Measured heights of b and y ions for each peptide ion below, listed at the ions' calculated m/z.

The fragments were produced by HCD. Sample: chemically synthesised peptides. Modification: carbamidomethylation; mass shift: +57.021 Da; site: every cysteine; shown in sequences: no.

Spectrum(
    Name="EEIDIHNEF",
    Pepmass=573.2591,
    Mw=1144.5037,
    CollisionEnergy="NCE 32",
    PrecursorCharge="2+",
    MZ=[774.342, 546.231, 259.092, 166.086, 659.315, 887.426, 409.172, 444.217, 851.389, 1016.468, 487.203, 980.432, 737.346, 372.177, 295.129],
    abundance=[100, 83, 64, 51, 47, 46, 8, 7, 5, 4, 4, 3, 2, 2, 1],
    ann=["y6", "y4", "b2", "y1", "y5", "y7", "y3", "y7^2+", "b7", "y8", "b4", "b8", "b6", "b3", "y2"]
)

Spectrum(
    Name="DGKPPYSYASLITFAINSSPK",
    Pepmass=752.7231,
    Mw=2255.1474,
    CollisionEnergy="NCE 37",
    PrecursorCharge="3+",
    MZ=[964.510, 244.166, 716.394, 863.462, 532.273, 645.357, 745.352, 1066.484, 1077.594, 331.198, 1179.568, 908.415, 147.113, 418.230, 979.452, 658.320, 398.203, 301.151, 490.230, 1277.710, 1292.652],
    abundance=[100, 84, 75, 62, 49, 49, 40, 34, 31, 30, 26, 23, 20, 20, 18, 14, 10, 9, 8, 6, 5],
    ann=["y9", "y2", "y7", "y8", "y5", "y6", "b7", "b10", "y10", "y3", "b11", "b8", "y1", "y4", "b9", "b6", "b4", "b3", "b9^2+", "y12", "b12"]
)

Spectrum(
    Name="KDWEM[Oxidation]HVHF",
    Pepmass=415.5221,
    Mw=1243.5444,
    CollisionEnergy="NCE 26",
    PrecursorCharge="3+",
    MZ=[558.732, 166.086, 540.240, 501.219, 343.658, 303.145, 539.273, 402.214, 408.179, 815.350, 270.140, 422.176, 942.414, 686.308, 244.129, 430.208, 471.711, 843.345, 353.647, 706.286, 280.129],
    abundance=[100, 64, 45, 35, 29, 23, 20, 19, 15, 9, 9, 9, 8, 7, 5, 5, 4, 3, 2, 1, 1],
    ann=["y8^2+", "y1", "b8^2+", "y7^2+", "y5^2+", "y2", "y4", "y3", "y6^2+", "y6", "y4^2+", "b6^2+", "b7", "y5", "b2", "b3", "b7^2+", "b6", "b5^2+", "b5", "b4^2+"]
)

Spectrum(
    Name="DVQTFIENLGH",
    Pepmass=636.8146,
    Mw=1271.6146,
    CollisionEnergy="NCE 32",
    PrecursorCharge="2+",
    MZ=[569.268, 682.352, 156.077, 213.098, 930.468, 829.420, 215.103, 440.225, 343.161, 326.182, 444.209, 1058.526, 415.214, 529.767, 341.680, 591.277, 1117.552, 704.361],
    abundance=[100, 90, 85, 82, 78, 76, 74, 57, 51, 37, 31, 11, 6, 4, 4, 4, 2, 1],
    ann=["y5", "y6", "y1", "y2", "y8", "y7", "b2", "y4", "b3", "y3", "b4", "y9", "y7^2+", "y9^2+", "y6^2+", "b5", "b10", "b6"]
)

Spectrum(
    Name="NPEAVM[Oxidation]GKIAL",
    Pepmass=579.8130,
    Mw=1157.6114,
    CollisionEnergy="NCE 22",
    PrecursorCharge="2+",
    MZ=[514.266, 522.792, 203.139, 478.747, 956.487, 648.375, 747.443, 818.480, 412.183, 501.340, 843.403, 212.103, 132.102, 511.251, 1027.524, 341.146, 658.286, 422.205, 947.523, 316.223, 474.265, 715.308, 444.318, 374.225, 409.744, 1044.576],
    abundance=[100, 57, 43, 40, 35, 23, 23, 21, 20, 18, 17, 17, 16, 15, 15, 13, 13, 12, 8, 8, 7, 2, 2, 2, 1, 1],
    ann=["b10^2+", "y10^2+", "y2", "b9^2+", "b9", "y6", "y7", "y8", "b4", "y5", "b8", "b2", "y1", "b5", "b10", "b3", "b6", "b8^2+", "y9", "y3", "y9^2+", "b7", "y4", "y7^2+", "y8^2+", "y10"]
)

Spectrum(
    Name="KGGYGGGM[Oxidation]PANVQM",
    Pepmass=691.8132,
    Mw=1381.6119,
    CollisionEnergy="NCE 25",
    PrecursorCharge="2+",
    MZ=[553.258, 724.308, 278.117, 1105.510, 503.724, 1006.441, 659.318, 892.398, 617.288, 446.703, 377.185, 150.058, 186.124, 577.273, 406.208, 491.228, 411.184, 362.658, 562.265, 977.418, 1233.568, 463.230, 520.251, 821.361, 243.145, 920.396, 806.354],
    abundance=[100, 61, 53, 52, 39, 34, 25, 24, 16, 15, 11, 6, 6, 5, 5, 4, 4, 4, 4, 3, 3, 2, 1, 1, 1, 1, 1],
    ann=["b12^2+", "b8", "y2", "b12", "b11^2+", "b11", "y6", "b10", "b13^2+", "b10^2+", "y3", "y1", "b2", "b7", "b4", "y4", "b9^2+", "b8^2+", "y5", "y10", "b13", "b5", "b6", "b9", "b3", "y9", "y7"]
)

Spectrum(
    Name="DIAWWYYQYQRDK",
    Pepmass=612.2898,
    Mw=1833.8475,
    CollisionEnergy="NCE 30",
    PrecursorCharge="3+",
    MZ=[803.875, 675.317, 229.118, 768.357, 1163.548, 1000.485, 582.278, 709.363, 837.421, 300.155, 1349.627, 546.299, 147.113, 418.241, 500.746],
    abundance=[100, 72, 53, 40, 36, 34, 22, 21, 19, 14, 10, 9, 9, 4, 3],
    ann=["y11^2+", "y9^2+", "b2", "y10^2+", "y8", "y7", "y8^2+", "y5", "y6", "b3", "y9", "y4", "y1", "y3", "y7^2+"]
)

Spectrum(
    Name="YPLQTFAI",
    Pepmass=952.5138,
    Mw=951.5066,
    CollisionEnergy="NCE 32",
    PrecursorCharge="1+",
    MZ=[261.123, 502.266, 374.207, 603.314, 750.382, 203.139, 789.451, 821.419, 579.314, 350.207, 132.102],
    abundance=[100, 88, 58, 34, 15, 13, 13, 8, 7, 5, 2],
    ann=["b2", "b4", "b3", "b5", "b6", "y2", "y7", "b7", "y5", "y3", "y1"]
)

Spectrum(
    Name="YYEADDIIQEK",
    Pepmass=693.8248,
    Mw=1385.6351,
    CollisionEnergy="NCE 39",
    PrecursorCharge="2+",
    MZ=[147.113, 517.298, 404.214, 327.134, 931.473, 860.436, 745.409, 1060.516, 456.177, 630.382],
    abundance=[100, 85, 65, 56, 38, 27, 24, 23, 22, 17],
    ann=["y1", "y4", "y3", "b2", "y8", "y7", "y6", "y9", "b3", "y5"]
)

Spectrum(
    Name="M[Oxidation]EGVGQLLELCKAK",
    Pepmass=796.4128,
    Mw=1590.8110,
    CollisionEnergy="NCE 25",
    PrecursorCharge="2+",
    MZ=[1159.650, 658.374, 433.175, 861.486, 748.402, 974.570, 277.085, 619.360, 334.107, 1315.740, 506.276, 147.113, 218.150, 723.360, 731.339, 722.895, 1102.629, 618.255, 346.245, 1258.719, 844.423, 973.466, 1086.550, 629.863],
    abundance=[100, 46, 45, 35, 31, 30, 27, 24, 22, 22, 21, 18, 18, 14, 14, 14, 13, 10, 10, 10, 9, 8, 6, 6],
    ann=["y10", "y12^2+", "b4", "y7", "y6", "y8", "b2", "y5", "b3", "y12", "y4", "y1", "y2", "b13^2+", "b7", "y13^2+", "y9", "b6", "y3", "y11", "b8", "b9", "b10", "y11^2+"]
)

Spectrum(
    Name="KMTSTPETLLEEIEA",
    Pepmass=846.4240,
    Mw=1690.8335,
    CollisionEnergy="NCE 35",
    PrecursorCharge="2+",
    MZ=[989.497, 549.270, 1102.581, 1360.667, 876.413, 495.252, 1231.624, 219.098, 616.316, 551.794, 332.182, 361.190, 438.710, 1473.750],
    abundance=[100, 51, 49, 46, 46, 28, 25, 24, 22, 20, 20, 11, 11, 8],
    ann=["b9", "b5", "b10", "b12", "b8", "b9^2+", "b11", "y2", "b11^2+", "b10^2+", "y3", "b3", "b8^2+", "b13"]
)

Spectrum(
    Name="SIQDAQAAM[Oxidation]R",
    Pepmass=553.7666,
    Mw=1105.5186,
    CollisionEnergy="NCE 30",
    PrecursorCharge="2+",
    MZ=[906.410, 778.351, 464.229, 201.123, 453.709, 663.324, 592.287, 714.342, 393.191, 329.182, 322.154, 175.119, 444.209, 515.246, 510.251, 643.305, 296.647, 332.166],
    abundance=[100, 99, 74, 64, 55, 53, 51, 44, 41, 24, 18, 16, 14, 11, 10, 5, 3, 3],
    ann=["y8", "y7", "y4", "b2", "y8^2+", "y6", "y5", "b7", "y3", "b3", "y2", "y1", "b4", "b5", "y9^2+", "b6", "y5^2+", "y6^2+"]
)

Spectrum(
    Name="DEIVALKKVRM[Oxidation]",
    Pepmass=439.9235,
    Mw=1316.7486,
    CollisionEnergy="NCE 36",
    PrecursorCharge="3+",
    MZ=[245.077, 480.805, 431.271, 537.347, 549.318, 395.752, 339.210, 421.223, 677.413, 861.534, 790.497, 358.161, 322.154, 601.868, 166.053, 275.163, 960.602, 211.115],
    abundance=[100, 100, 82, 67, 32, 30, 23, 19, 19, 14, 8, 8, 8, 4, 4, 3, 1, 1],
    ann=["b2", "y8^2+", "y7^2+", "y9^2+", "y4", "y6^2+", "y5^2+", "y3", "y5", "y7", "y6", "b3", "y2", "y10^2+", "y1", "y4^2+", "y8", "y3^2+"]
)